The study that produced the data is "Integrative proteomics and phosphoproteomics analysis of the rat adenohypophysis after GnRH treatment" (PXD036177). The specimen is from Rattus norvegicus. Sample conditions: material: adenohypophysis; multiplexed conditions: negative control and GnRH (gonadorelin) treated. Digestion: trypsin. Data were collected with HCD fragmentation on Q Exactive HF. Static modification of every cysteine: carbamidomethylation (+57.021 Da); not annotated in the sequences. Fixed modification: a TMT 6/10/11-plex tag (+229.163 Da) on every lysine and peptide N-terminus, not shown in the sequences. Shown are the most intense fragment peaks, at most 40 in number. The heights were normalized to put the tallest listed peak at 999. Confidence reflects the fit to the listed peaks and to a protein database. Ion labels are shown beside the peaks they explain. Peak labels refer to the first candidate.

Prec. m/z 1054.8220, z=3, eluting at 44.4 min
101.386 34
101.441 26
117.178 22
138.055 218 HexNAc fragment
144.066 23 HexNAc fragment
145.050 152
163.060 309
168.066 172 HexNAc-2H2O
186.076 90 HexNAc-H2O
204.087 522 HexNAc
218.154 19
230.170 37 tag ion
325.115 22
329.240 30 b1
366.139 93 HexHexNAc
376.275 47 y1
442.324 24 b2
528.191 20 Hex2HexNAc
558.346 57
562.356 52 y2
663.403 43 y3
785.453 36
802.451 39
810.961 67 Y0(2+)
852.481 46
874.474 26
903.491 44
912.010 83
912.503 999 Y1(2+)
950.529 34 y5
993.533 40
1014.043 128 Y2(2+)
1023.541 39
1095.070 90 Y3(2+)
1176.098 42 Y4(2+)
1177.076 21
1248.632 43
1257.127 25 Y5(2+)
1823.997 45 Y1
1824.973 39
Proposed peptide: VIN[Glycan:HexNAc2Hex7]DTWTWK as its M+1 isotope (highly likely)
Modifications: an N-glycan of composition HexNAc2Hex7 on N3
Monoisotopic mass: 3160.4362 Da
Bonds covered: 6 of 8
Source protein: Hypoxia up-regulated protein 1 (Hyou1, Q63617)
Protein's organism: Rattus norvegicus
Measured neutral mass: 3161.444 Da (M+1 peak)
Residues the ladder does not order: N3-D4, T5-W6